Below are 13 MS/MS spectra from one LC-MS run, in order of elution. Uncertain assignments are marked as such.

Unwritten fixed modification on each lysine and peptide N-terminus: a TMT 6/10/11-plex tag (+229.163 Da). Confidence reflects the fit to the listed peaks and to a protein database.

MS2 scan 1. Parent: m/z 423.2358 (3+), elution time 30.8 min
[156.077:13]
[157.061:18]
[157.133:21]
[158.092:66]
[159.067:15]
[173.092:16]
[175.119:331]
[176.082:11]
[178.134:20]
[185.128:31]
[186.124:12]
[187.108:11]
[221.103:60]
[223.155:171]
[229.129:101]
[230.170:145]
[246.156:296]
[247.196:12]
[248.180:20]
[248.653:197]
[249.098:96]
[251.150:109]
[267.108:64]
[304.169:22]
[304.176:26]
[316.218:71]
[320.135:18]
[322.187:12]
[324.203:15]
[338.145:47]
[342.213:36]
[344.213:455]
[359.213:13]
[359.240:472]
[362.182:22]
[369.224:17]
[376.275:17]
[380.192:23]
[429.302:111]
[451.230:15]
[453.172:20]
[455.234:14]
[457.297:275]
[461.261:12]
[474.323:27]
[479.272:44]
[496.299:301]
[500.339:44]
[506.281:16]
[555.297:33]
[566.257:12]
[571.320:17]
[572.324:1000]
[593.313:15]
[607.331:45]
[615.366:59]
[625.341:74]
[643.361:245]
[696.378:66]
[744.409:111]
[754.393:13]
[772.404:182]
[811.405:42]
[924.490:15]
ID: NLDAEHIAR, secure, 99%
Modifications: only the fixed ones | Chemical formula: C51[13C]4H91N16[15N]O17 | Share of listed intensity explained: 93% | From protein: High affinity cAMP-specific and IBMX-insensitive 3',5'-cyclic phosphodiesterase 8 (Pde8, Q6NNF2) | Neutral mass: 1266.686 Da
Marked peaks:
157.133: IA-CO internal
158.092: y1-NH3
175.119: y1
185.128: IA internal
223.155: HI-CO internal
229.129: y2-NH3
230.170: intact tag
246.156: y2
248.653: y4++
249.098: EH-H2O internal
251.150: HI internal
267.108: EH internal
304.169: y5-H2O++
316.218: a1
320.135: AEH-H2O internal
322.187: HIA internal
338.145: AEH internal
342.213: y3-NH3
344.213: b1
359.240: y3
362.182: EHI-H2O internal
380.192: EHI internal
429.302: a2
451.230: AEHI internal
453.172: DAEH internal
455.234: b6++
457.297: b2
479.272: y4-NH3
496.299: y4
555.297: b3-NH3
572.324: b3
607.331: y5-H2O
615.366: a4
625.341: y5
643.361: b4
696.378: y6
744.409: a5
754.393: b5-H2O
772.404: b5
811.405: y7
924.490: y8

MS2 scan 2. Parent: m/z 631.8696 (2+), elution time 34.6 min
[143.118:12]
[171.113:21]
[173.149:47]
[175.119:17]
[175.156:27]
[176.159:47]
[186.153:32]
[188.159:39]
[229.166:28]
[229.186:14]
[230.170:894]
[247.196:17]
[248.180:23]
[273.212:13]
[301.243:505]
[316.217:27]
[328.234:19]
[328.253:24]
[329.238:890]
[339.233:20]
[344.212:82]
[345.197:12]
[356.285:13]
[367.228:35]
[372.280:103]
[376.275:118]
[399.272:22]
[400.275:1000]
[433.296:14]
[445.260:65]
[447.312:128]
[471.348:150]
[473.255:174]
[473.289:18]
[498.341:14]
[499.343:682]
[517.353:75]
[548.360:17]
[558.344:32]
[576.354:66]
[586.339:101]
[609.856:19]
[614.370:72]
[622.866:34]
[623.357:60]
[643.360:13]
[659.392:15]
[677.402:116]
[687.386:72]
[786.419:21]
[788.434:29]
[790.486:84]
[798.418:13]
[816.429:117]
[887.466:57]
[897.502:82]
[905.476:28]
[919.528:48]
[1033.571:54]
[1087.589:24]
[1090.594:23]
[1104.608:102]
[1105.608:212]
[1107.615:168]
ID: NELTEAK, secure, 99%
Modifications: only the fixed ones | Chemical formula: C49[13C]8H97N11[15N]2O18 | Share of listed intensity explained: 33% | From protein: Ecdysteroid-phosphate phosphatase (Epp, Q9VCE9) | Neutral mass: 1261.725 Da
Marked peaks:
230.170: intact tag
316.217: a1
344.212: b1
376.275: y1
445.260: a2
447.312: y2
473.255: b2
558.344: a3
576.354: y3
586.339: b3
622.866: precursor-H2O++
623.357: precursor-NH3++
659.392: y4-H2O
677.402: y4
687.386: b4
788.434: a5
790.486: y5
798.418: b5-H2O
816.429: b5
887.466: b6
919.528: y6

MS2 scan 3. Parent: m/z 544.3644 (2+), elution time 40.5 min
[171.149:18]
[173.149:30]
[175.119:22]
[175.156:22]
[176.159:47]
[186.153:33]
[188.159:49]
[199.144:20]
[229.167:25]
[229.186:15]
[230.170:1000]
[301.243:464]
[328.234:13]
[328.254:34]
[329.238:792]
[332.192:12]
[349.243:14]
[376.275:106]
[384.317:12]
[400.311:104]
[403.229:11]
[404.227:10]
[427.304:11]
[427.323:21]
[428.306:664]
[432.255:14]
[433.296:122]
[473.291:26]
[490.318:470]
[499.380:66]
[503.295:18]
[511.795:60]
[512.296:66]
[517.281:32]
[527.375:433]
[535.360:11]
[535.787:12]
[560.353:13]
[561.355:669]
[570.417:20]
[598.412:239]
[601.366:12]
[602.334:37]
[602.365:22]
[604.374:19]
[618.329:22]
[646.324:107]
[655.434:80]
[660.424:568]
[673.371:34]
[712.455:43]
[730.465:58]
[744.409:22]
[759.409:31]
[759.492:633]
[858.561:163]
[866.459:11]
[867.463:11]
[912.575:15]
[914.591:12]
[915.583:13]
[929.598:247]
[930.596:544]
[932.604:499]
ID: VVVAGGK, secure, 99%
Modifications: only the fixed ones | Chemical formula: C44[13C]8H92N10[15N]2O12 | Share of listed intensity explained: 73% | From protein: T-complex protein 1 subunit theta (CCT8, Q7K3J0) | Neutral mass: 1086.714 Da
Marked peaks:
171.149: VV-CO internal
199.144: VV internal
230.170: intact tag
301.243: a1
329.238: b1
376.275: y1
400.311: a2
428.306: b2
433.296: y2
473.291: y3-NH3
490.318: y3
499.380: a3
527.375: b3
535.360: precursor-H2O++
561.355: y4
570.417: a4
598.412: b4
655.434: b5
660.424: y5
712.455: b6
759.492: y6

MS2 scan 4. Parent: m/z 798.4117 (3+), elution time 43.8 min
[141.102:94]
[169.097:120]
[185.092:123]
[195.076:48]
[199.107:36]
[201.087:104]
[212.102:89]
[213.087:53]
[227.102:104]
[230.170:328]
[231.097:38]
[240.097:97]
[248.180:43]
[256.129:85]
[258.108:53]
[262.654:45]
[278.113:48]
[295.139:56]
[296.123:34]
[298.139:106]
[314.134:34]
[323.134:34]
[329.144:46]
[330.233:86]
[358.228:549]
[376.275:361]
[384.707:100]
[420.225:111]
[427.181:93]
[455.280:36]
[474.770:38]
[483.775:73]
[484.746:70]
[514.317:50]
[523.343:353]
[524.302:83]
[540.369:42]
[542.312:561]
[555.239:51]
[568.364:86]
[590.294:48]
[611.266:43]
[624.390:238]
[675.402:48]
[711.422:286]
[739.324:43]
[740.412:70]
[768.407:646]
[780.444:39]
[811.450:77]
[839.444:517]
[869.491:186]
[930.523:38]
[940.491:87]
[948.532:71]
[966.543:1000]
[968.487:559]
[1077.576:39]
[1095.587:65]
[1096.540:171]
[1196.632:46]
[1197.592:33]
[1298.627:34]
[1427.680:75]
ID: QPSPEAEQTTEPASSTFK, secure, 99%
Modifications: only the fixed ones | Chemical formula: C98[13C]8H167N23[15N]2O37 | Share of listed intensity explained: 89% | From protein: Elongator complex protein 5 (Elp5, Q24050) | Neutral mass: 2392.213 Da
Marked peaks:
141.102: PA-CO internal
169.097: PA internal
185.092: PS internal
199.107: PE-CO internal
201.087: EA internal
213.087: TE-H2O internal
227.102: PE internal
230.170: intact tag
231.097: TE internal
240.097: EQ-H2O internal
256.129: PAS internal
258.108: EQ internal
296.123: SPE-H2O internal
298.139: PEA internal
314.134: SPE internal
329.144: AEQ internal
330.233: a1
358.228: b1
376.275: y1
427.181: PEAE internal
455.280: b2
474.770: y7-H2O++
483.775: y7++
514.317: a3
523.343: y2
524.302: b3-H2O
542.312: b3
555.239: PEAEQ internal
611.266: PSPEAE internal
624.390: y3
711.422: y4
740.412: a5
768.407: b5
780.444: y5-H2O
811.450: a6
839.444: b6
869.491: y6
940.491: a7
948.532: y7-H2O
966.543: y7
968.487: b7
1077.576: y8-H2O
1095.587: y8
1096.540: b8
1196.632: y9
1197.592: b9
1298.627: b10
1427.680: b11

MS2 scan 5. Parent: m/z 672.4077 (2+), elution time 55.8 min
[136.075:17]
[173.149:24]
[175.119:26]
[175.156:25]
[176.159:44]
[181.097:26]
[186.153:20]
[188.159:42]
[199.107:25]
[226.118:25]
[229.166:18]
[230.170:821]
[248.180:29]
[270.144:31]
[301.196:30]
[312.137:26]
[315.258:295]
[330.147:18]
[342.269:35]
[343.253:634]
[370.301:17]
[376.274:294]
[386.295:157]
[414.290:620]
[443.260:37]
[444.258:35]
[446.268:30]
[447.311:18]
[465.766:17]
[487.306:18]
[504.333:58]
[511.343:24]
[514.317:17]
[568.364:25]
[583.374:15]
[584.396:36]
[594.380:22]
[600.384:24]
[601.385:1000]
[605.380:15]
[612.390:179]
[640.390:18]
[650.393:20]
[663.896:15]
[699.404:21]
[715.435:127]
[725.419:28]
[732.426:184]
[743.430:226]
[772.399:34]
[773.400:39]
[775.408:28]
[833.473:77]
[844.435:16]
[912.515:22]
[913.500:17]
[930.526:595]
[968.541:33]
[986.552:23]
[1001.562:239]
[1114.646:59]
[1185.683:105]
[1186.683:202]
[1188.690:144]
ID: LAPTMPQK, secure, 99%
Modifications: only the fixed ones | Chemical formula: C55[13C]8H108N12[15N]2O15S | Share of listed intensity explained: 83% | Neutral mass: 1342.801 Da
Marked peaks:
181.097: PT-H2O internal
199.107: PT internal
226.118: PQ internal
230.170: intact tag
270.144: APT internal
312.137: PTM-H2O internal
315.258: a1
330.147: PTM internal
343.253: b1
376.274: y1
386.295: a2
414.290: b2
465.766: y6++
487.306: y2-NH3
504.333: y2
511.343: b3
583.374: y3-H2O
584.396: a4
594.380: b4-H2O
601.385: y3
612.390: b4
663.896: precursor-NH3++
715.435: a5
725.419: b5-H2O
732.426: y4
743.430: b5
833.473: y5
912.515: y6-H2O
913.500: y6-NH3
930.526: y6
968.541: b7
1001.562: y7

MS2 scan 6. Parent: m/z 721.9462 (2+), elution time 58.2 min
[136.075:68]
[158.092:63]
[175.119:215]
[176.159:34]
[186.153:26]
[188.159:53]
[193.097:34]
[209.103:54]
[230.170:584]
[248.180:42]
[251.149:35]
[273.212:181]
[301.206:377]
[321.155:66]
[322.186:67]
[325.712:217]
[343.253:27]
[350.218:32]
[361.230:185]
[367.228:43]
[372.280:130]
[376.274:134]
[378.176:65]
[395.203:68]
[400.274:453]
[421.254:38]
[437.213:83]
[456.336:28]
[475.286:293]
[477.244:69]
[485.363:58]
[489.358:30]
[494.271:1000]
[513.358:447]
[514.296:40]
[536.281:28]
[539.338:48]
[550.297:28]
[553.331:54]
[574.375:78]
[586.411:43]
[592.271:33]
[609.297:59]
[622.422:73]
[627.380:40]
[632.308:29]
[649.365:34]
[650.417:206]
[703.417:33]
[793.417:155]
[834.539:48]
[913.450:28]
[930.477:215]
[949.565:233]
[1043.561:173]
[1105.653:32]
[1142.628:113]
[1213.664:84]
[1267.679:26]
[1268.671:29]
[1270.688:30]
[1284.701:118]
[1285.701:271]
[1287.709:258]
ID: HFLIEPTK, probable, 90%
Modifications: only the fixed ones | Chemical formula: C63[13C]8H113N13[15N]2O16 | Share of listed intensity explained: 12% | Neutral mass: 1441.878 Da
Marked peaks:
230.170: intact tag
367.228: b1
376.274: y1
514.296: b2
574.375: y3
627.380: b3
703.417: y4

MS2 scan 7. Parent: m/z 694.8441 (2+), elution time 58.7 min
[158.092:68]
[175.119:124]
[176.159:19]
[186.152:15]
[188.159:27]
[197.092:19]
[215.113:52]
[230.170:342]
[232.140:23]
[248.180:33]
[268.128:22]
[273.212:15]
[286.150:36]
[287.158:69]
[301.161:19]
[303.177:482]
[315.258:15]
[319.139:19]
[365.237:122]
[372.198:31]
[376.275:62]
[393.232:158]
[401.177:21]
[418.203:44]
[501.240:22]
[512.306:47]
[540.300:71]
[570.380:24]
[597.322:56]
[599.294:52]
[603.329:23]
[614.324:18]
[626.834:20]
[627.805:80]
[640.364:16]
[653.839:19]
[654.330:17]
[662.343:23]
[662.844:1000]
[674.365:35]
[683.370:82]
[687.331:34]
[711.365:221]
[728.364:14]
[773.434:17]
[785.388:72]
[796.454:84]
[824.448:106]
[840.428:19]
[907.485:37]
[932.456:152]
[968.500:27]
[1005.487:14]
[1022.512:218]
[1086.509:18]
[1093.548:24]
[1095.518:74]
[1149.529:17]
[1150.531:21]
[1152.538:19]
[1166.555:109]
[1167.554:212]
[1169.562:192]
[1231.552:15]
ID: YFGNLM(+15.99)DAGR, secure, 99%
Modifications: oxidation on M6 | Chemical formula: C58[13C]4H94N15[15N]O18S | Share of listed intensity explained: 72% | From protein: Phosphoglucomutase 1 (Pgm1, Q9VUY9) | Neutral mass: 1387.674 Da
Marked peaks:
158.092: y1-NH3
175.119: y1
215.113: y2-NH3
230.170: intact tag
232.140: y2
286.150: y3-NH3
303.177: y3
319.139: FGN internal
365.237: a1
393.232: b1
401.177: y4-NH3
418.203: y4
501.240: y5-CH4SO
512.306: a2
540.300: b2
597.322: b3
614.324: y6-CH4SO
662.844: precursor-CH4SO++
683.370: a4
711.365: b4
728.364: y7-CH4SO
785.388: y8-CH4SO
796.454: a5
824.448: b5
907.485: b6-CH4SO
932.456: y9-CH4SO
1022.512: b7-CH4SO
1086.509: b7
1093.548: b8-CH4SO

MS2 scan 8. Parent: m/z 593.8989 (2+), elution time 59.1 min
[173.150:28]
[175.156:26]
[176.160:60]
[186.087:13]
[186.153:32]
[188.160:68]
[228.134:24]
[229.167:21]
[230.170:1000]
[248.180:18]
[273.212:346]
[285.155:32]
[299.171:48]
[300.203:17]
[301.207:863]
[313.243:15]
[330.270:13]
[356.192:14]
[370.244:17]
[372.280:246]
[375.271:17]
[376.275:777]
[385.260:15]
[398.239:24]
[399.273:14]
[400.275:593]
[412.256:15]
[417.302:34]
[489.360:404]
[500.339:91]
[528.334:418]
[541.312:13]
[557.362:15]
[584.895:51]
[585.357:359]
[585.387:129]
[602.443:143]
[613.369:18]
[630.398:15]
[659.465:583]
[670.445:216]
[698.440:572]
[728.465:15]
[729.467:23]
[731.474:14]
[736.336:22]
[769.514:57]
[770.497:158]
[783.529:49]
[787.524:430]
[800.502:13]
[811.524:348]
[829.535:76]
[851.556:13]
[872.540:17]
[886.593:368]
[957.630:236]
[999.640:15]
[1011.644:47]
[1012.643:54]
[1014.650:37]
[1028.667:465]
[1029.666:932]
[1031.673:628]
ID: AVQGLIK, uncertain, 50% or AVQGLLK, uncertain, 50%
I/L variants: identical fragment masses.
Neutral mass: 1185.783 Da
Marked peaks under the best match:
186.087: QG internal
228.134: VQ internal
230.170: intact tag
273.212: a1
285.155: VQG internal
299.171: QGL internal
301.207: b1
372.280: a2
376.275: y1
398.239: VQGL internal
400.275: b2
412.256: QGLI internal
489.360: y2
500.339: a3
528.334: b3
557.362: a4
584.895: precursor-H2O++
585.357: b4
585.387: precursor-NH3++
602.443: y3
659.465: y4
670.445: a5
698.440: b5
770.497: y5-NH3
783.529: a6
787.524: y5
811.524: b6
886.593: y6

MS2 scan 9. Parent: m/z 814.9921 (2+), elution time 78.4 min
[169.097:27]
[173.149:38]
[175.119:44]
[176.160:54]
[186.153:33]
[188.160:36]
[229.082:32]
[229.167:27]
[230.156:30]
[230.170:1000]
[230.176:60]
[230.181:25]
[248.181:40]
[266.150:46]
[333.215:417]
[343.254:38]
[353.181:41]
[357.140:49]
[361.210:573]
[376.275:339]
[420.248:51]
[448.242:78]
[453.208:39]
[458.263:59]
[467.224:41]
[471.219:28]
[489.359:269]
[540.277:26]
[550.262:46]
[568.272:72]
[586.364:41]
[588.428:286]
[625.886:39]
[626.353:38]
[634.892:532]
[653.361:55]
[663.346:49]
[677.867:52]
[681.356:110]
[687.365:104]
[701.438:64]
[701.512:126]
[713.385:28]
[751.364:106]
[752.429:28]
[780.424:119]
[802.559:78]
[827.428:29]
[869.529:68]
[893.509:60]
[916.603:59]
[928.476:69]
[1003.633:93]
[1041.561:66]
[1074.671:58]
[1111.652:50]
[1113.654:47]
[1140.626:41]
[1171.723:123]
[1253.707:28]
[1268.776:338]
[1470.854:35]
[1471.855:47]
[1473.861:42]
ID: MPPASNTIVLK, secure, 99%
Modifications: only the fixed ones | Chemical formula: C68[13C]8H131N15[15N]2O19S | Share of listed intensity explained: 74% | From protein: Novel acetylcholine receptor chaperone (BEST:CK00246, Q8T0T9) | Neutral mass: 1627.970 Da
Marked peaks:
169.097: PA internal
230.170: intact tag
266.150: PPA internal
333.215: a1
353.181: PPAS internal
361.210: b1
376.275: y1
458.263: b2
467.224: PPASN internal
471.219: PASNT internal
489.359: y2
568.272: PPASNT internal
586.364: y9++
588.428: y3
625.886: y10-H2O++
626.353: b4
634.892: y10++
701.512: y4
713.385: b5
802.559: y5
827.428: b6
916.603: y6
928.476: b7
1003.633: y7
1041.561: b8
1074.671: y8
1140.626: b9
1171.723: y9
1253.707: b10
1268.776: y10

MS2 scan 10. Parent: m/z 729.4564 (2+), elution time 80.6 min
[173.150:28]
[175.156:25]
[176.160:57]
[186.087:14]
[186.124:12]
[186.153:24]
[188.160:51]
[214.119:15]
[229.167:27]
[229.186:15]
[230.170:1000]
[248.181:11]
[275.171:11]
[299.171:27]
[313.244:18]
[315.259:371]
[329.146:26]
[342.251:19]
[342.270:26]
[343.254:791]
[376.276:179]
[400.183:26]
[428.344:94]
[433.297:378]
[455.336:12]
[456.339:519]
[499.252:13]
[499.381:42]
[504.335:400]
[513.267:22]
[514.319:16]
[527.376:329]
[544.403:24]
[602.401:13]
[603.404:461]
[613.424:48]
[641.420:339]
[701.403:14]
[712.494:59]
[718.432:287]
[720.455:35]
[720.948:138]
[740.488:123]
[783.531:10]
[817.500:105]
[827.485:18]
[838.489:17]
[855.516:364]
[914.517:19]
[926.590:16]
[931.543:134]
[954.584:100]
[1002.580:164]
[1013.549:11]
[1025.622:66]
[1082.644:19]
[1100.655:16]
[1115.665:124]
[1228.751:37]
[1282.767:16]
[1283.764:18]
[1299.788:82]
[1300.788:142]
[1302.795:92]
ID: LLANVDVAGK, secure, 99%
Modifications: only the fixed ones | Chemical formula: C60[13C]8H118N14[15N]2O18 | Share of listed intensity explained: 89% | From protein: (S)-3-amino-2-methylpropionate transaminase (Gabat, Q8MYV0) | Neutral mass: 1456.898 Da
Marked peaks:
186.087: AN internal
186.124: NV-CO internal
214.119: NV internal
230.170: intact tag
299.171: LAN internal
315.259: a1
329.146: NVD internal
343.254: b1
376.276: y1
400.183: ANVD internal
428.344: a2
433.297: y2
456.339: b2
499.381: a3
504.335: y3
527.376: b3
603.404: y4
613.424: a4
641.420: b4
701.403: y5-NH3
712.494: a5
718.432: y5
720.455: precursor-H2O++
720.948: precursor-NH3++
740.488: b5
817.500: y6
838.489: b6-NH3
855.516: b6
914.517: y7-NH3
926.590: a7
931.543: y7
954.584: b7
1002.580: y8
1025.622: b8
1082.644: b9
1115.665: y9

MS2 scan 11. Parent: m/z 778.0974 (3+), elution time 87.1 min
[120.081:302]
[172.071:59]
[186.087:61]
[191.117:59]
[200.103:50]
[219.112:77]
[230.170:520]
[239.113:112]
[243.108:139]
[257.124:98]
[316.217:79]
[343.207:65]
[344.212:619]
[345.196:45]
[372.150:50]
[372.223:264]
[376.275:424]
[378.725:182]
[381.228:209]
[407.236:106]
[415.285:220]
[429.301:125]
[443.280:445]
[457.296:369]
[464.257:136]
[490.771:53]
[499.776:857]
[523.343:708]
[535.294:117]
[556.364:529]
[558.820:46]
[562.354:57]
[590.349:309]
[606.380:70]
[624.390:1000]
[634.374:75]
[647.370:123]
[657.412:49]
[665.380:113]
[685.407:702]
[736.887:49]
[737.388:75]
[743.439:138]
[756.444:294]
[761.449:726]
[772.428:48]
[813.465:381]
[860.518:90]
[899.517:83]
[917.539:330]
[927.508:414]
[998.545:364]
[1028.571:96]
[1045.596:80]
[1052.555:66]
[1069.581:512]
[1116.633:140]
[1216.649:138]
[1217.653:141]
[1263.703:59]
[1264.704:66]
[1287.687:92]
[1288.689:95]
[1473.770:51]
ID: NLVEAGNAAFAQGVHTFK, secure, 99%
Modifications: only the fixed ones | Chemical formula: C100[13C]8H168N26[15N]2O29 | Share of listed intensity explained: 78% | From protein: RH39096p (CtsK2, A1ZAU4) | Neutral mass: 2331.270 Da
Marked peaks:
120.081: imm F
172.071: GN internal
186.087: NA internal
191.117: AF-CO internal
200.103: AQ internal
219.112: AF internal
230.170: intact tag
239.113: HT internal
243.108: AGN internal
257.124: NAA internal
316.217: a1
344.212: b1
372.150: EAGN internal
372.223: y4-H2O++
376.275: y1
381.228: y4++
429.301: a2
457.296: b2
523.343: y2
556.364: b3
558.820: y8++
606.380: y3-H2O
624.390: y3
657.412: a4
685.407: b4
743.439: y4-H2O
756.444: b5
761.449: y4
772.428: precursor-NH3+++
813.465: b6
860.518: y5
899.517: a7
917.539: y6
927.508: b7
998.545: b8
1028.571: y7-NH3
1045.596: y7
1052.555: b9-NH3
1069.581: b9
1116.633: y8
1216.649: b10
1217.653: b10 isotope
1263.703: y9
1264.704: y9 isotope
1287.687: b11
1288.689: b11 isotope

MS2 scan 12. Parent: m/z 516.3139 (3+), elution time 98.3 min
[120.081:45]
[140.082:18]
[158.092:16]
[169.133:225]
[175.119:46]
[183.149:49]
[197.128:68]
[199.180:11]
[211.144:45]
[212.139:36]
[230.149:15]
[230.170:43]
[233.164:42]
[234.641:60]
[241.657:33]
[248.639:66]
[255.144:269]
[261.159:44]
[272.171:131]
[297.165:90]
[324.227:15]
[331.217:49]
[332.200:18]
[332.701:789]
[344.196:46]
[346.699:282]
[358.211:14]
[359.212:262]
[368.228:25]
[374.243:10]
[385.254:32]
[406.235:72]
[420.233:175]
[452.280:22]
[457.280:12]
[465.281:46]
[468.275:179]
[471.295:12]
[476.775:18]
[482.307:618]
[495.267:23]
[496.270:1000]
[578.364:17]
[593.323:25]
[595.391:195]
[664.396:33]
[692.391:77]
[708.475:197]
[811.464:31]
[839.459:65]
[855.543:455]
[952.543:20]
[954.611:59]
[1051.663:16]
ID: EHPVFLLPLPR, secure, 99%
Modifications: only the fixed ones | Chemical formula: C72[13C]4H120N17[15N]O16 | Share of listed intensity explained: 83% | Neutral mass: 1545.920 Da
Marked peaks:
120.081: imm F
158.092: y1-NH3
169.133: PV-CO internal
175.119: y1
183.149: LP-CO internal
197.128: PV internal
211.144: LP internal
230.170: intact tag
233.164: FL-CO internal
241.657: y4++
248.639: b2++
255.144: y2-NH3
261.159: FL internal
272.171: y2
297.165: b3++
324.227: LLP internal
331.217: a1
344.196: PVF internal
346.699: b4++
359.212: b1
368.228: y3-NH3
374.243: FLL internal
385.254: y3
420.233: b5++
457.280: PVFL internal
465.281: y4-NH3
468.275: a2
471.295: FLLP internal
476.775: b6++
482.307: y4
496.270: b2
578.364: y5-NH3
593.323: b3
595.391: y5
664.396: a4
692.391: b4
708.475: y6
811.464: a5
839.459: b5
855.543: y7
952.543: b6
954.611: y8
1051.663: y9

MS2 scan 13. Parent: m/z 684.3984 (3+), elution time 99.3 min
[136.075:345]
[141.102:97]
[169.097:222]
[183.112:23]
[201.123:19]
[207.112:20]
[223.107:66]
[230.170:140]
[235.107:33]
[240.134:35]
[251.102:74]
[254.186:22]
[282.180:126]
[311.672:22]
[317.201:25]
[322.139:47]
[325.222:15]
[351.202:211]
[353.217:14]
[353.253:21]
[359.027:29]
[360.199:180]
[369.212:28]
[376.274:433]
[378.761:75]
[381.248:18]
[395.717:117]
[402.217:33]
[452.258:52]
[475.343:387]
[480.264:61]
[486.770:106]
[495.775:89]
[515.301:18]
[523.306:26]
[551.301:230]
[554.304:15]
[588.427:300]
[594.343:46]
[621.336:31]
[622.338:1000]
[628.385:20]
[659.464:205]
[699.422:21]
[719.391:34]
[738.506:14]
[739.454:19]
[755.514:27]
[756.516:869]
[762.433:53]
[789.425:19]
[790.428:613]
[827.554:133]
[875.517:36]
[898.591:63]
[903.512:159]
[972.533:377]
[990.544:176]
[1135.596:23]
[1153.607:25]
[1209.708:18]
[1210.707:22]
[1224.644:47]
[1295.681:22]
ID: SYAAPAISYAAPALVK, secure, 99%
Modifications: only the fixed ones | Chemical formula: C91[13C]8H157N19[15N]2O25 | Share of listed intensity explained: 86% | Neutral mass: 2050.173 Da
Marked peaks:
136.075: imm Y
141.102: AP-CO internal
169.097: AP internal
183.112: IS-H2O internal
201.123: IS internal
207.112: YA-CO internal
223.107: SY-CO internal
230.170: intact tag
235.107: YA internal
240.134: AAP internal
251.102: SY internal
282.180: PAI internal
317.201: b1
322.139: SYA internal
353.217: APAI internal
369.212: PAIS internal
376.274: y1
378.761: y5++
381.248: PALV internal
475.343: y2
480.264: b2
523.306: a3
551.301: b3
588.427: y3
594.343: a4
622.338: b4
659.464: y4
719.391: b5
756.516: y5
762.433: a6
790.428: b6
827.554: y6
875.517: a7
898.591: y7
903.512: b7
972.533: b8-H2O
990.544: b8
1135.596: b9-H2O
1153.607: b9
1224.644: b10
1295.681: b11

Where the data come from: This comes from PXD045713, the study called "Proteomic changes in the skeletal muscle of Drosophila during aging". The biological source of the sample is Drosophila melanogaster. The study asks how the skeletal muscle proteome of Drosophila changes with age, as part of work on the ubiquitin-conjugating enzyme UBE2D/eff in proteostasis. Thoraces from young (1-week) and old (8-week) male w1118 flies (5 biological replicates each) were TMT-labelled, pooled and fractionated, so every run holds all samples. Conditions of this sample: run type: fraction series; strain: w1118; material: thorax (skeletal muscle), male; mixed conditions: age 1 week and 8 weeks; fraction: 5. Proteolysis: trypsin. Fragmentation was carried out by HCD, with Orbitrap Fusion as the instrument.